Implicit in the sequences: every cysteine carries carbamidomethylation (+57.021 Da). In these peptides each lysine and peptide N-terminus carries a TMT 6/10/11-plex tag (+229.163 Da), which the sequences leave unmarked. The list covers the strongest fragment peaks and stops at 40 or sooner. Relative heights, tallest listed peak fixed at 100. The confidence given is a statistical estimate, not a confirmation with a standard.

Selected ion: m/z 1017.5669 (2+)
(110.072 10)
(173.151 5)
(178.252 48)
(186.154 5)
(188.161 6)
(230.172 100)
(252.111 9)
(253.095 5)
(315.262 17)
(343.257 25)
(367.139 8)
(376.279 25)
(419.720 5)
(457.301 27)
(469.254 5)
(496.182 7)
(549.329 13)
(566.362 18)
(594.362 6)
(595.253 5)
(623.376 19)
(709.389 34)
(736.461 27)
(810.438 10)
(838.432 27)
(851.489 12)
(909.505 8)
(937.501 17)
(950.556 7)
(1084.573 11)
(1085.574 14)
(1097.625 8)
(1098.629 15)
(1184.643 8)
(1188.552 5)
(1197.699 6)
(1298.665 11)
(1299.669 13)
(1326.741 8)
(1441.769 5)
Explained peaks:
m/z 110.072: immonium H
m/z 230.172: tag ion
m/z 252.111: int NH
m/z 253.095: int HD
m/z 315.262: a1+
m/z 343.257: b1+
m/z 367.139: int NHD
m/z 376.279: y1+
m/z 457.301: b2+
m/z 469.254: b6++
m/z 496.182: int NHDE
m/z 549.329: y2-NH3+
m/z 566.362: a3+
m/z 594.362: b3+
m/z 623.376: y3+
m/z 709.389: b4+
m/z 736.461: y4+
m/z 810.438: a5+
m/z 838.432: b5+
m/z 851.489: y5+
m/z 909.505: a6+
m/z 937.501: b6+
m/z 950.556: y6+
m/z 1084.573: b7+
m/z 1085.574: b7+ isotope
m/z 1097.625: y7+
m/z 1298.665: b9+
m/z 1299.669: b9+ isotope
Best candidate: INHDEVFVDLGW(+3.99)K
P(correct): 0.90
Alternative assignments: none
Modifications: oxidation to kynurenine on W12 | Calculated monoisotopic mass: 2033.0988 Da | Mass error: +10.1 ppm | Explained intensity: 80% | Bond coverage: 11 of 12 | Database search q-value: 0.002 | Organism: Desulfitobacterium hafniense | Measured neutral mass: 2033.119 Da | Residues the ladder does not order: G11-W12

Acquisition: Organism: Desulfitobacterium hafniense DCB-2. Sample conditions: strain: DCB-2; material: cells; extract: OFF-Gel peptide fraction; fraction: 02. Digestion protease: trypsin. The fragmentation method was HCD, and the measurements were made on Orbitrap Fusion Lumos.